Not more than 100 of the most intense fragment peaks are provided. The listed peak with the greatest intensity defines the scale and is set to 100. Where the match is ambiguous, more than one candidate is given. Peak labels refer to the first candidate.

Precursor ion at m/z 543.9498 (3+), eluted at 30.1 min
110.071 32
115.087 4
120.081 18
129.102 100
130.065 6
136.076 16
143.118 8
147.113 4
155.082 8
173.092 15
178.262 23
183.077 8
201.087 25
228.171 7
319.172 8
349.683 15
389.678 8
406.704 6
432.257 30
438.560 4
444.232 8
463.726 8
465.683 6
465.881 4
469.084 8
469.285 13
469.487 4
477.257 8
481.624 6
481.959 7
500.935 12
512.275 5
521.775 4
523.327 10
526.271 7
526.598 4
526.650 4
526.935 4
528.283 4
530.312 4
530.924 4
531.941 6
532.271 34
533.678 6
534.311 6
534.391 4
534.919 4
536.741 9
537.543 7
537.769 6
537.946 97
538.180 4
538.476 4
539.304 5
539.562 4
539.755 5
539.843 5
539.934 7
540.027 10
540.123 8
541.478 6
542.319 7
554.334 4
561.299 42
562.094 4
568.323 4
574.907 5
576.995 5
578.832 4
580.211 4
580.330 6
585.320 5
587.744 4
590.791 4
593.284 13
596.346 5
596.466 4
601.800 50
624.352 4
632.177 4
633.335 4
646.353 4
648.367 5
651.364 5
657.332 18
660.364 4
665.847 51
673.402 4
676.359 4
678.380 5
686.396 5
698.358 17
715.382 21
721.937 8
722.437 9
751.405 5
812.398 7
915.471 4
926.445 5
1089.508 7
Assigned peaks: p-H2O+++ = 537.946; y11++ = 665.847; y10++ = 601.800; y5 = 561.299; H immonium = 110.071; y4 = 432.257; b2 = 201.087; y12++ = 715.382; y11-NH3++ = 657.332; y6 = 698.358; Y immonium = 136.076; a2 = 173.092; y6++ = 349.683; y10-NH3++ = 593.284; y13+++ = 500.935; b5-H2O = 523.327; y9-NH3++ = 536.741; b2-H2O = 183.077; y11+++ = 444.232; y8++ = 463.726; y3 = 319.172; y12+++ = 477.257; b9-H2O++ = 526.271; y9 = 1089.508; int(VK) = 228.171; y7 = 812.398; y7++ = 406.704; y8 = 926.445; b10-H2O++ = 590.791
Leading candidate: EAVKLYNNHEIRSG
How sure: 0.99
Modifications: none
Chemical formula: C70H112N22O23
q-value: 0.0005
Source protein: Heterogeneous nuclear ribonucleoprotein Q (SYNCRIP, O60506)
Residues: 218-231

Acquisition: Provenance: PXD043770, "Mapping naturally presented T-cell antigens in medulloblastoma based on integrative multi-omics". organism=Homo sapiens. Recorded for this sample: material: brain tumor tissue; clinical group: medulloblastoma; extract: HLA class II immunoprecipitation (Tü39 and L243). The samples were not digested with a protease. Spectra from Orbitrap Fusion Lumos, fragmentation method HCD.